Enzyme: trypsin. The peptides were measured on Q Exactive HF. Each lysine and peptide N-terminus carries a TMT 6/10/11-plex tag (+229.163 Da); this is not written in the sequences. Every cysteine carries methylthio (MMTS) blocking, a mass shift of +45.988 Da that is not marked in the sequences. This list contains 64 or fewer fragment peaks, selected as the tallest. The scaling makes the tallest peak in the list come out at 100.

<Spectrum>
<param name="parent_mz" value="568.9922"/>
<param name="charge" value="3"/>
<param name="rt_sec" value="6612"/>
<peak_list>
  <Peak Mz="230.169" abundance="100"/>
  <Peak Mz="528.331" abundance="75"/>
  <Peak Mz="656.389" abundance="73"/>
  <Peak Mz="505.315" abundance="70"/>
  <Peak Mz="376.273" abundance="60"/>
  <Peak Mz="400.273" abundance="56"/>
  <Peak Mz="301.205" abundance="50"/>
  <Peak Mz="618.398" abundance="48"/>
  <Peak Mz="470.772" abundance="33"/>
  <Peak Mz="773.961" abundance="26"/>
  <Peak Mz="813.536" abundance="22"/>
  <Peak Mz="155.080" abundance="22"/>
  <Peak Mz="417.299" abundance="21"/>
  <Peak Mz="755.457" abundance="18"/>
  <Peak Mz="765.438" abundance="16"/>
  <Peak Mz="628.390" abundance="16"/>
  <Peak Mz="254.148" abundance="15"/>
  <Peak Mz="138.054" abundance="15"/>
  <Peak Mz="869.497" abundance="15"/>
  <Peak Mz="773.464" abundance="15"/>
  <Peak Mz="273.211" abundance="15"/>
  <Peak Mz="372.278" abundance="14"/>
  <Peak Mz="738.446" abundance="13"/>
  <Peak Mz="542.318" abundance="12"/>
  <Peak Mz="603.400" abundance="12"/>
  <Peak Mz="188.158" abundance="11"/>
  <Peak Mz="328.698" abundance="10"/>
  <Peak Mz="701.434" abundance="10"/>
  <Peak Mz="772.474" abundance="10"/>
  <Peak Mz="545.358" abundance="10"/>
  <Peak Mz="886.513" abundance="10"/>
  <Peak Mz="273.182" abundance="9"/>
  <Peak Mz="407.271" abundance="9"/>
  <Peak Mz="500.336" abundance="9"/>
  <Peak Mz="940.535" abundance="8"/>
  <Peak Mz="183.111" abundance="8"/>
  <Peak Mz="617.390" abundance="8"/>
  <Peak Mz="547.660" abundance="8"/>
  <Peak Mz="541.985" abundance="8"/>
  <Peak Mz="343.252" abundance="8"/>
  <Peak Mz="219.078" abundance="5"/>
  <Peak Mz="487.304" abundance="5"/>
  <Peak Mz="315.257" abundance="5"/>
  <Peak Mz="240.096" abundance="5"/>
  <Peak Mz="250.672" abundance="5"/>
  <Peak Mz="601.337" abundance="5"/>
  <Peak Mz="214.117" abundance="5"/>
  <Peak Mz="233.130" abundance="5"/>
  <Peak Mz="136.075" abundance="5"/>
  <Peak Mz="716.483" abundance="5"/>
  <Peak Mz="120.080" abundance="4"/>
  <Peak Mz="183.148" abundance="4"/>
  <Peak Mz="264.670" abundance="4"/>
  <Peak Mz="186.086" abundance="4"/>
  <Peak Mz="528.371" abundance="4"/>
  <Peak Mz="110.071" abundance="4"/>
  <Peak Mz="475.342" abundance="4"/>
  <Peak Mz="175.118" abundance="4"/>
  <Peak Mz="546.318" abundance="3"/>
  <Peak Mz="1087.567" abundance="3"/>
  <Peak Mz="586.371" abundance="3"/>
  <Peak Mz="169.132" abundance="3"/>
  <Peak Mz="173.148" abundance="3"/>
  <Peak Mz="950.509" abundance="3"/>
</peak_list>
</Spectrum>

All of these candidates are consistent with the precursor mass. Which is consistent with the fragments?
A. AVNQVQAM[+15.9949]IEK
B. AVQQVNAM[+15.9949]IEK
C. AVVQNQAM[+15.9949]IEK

B.

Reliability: high
Peak assignments: 186.086: int. NA, 214.117: int. VN, 219.078: int. AM[+15.9949], 230.169: cleaved tag, 273.211: a1, 301.205: b1, 372.278: a2, 376.273: y1, 400.273: b2, 487.304: y2-H2O, 500.336: a3, 505.315: y2, 528.331: b3, 547.660: parent-CH4SO^3, 618.398: y3, 628.390: a4, 656.389: b4, 701.434: y4-CH4SO, 755.457: b5, 765.438: y4, 772.474: y5-CH4SO, 869.497: b6, 886.513: y6-CH4SO, 940.535: b7, 950.509: y6, 1087.567: b8